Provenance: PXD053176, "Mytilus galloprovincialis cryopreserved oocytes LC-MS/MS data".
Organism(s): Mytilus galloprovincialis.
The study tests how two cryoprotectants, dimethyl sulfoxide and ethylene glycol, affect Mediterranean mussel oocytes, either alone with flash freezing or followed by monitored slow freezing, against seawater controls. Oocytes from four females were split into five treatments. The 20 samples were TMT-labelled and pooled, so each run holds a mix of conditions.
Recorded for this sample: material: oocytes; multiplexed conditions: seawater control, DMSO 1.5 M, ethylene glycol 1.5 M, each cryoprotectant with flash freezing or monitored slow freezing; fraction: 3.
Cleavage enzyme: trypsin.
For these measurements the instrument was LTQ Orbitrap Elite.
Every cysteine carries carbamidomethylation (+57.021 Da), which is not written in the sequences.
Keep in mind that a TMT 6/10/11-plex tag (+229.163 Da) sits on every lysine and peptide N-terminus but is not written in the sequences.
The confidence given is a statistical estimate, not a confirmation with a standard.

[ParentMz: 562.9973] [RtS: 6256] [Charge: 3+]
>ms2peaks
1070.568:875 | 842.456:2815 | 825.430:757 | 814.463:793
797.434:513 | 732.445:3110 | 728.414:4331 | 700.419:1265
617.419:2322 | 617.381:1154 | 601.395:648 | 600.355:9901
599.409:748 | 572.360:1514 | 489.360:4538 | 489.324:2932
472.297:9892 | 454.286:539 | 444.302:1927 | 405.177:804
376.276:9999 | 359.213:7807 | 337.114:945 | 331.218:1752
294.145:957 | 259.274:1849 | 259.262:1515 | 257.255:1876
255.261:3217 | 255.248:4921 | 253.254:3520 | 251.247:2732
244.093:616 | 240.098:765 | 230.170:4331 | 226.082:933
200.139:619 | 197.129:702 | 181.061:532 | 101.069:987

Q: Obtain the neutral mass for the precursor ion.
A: 1685.970 Da, found by subtracting 1.00728 from the m/z and multiplying the difference by 3.

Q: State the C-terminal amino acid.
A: Residue: lysine (K).

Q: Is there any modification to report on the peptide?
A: Modifications to report: none.

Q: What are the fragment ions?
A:
376.276: y(1)
489.360: y(2)
617.419: y(3)
732.445: y(4)
359.213: b(1)
472.297: b(2)
600.355: b(3)
728.414: b(4)
842.456: b(5)
1070.568: b(7)
599.409: y(3)-H2O
454.286: b(2)-H2O
825.430: b(5)-NH3
331.218: a(1)
444.302: a(2)
572.360: a(3)
700.419: a(4)
814.463: a(5)
244.093: DQ internal
230.170: cleaved tag

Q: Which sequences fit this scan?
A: EIQQNLDQIK
Assignment confidence: very strong
Other candidates: none found

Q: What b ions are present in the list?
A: b1, b2, b3, b4, b5 and b7.

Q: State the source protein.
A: Vitellogenin (MGAL_10B083961, A0A8B6F3S5), residues 1932 to 1941.

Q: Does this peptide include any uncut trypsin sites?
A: It has none.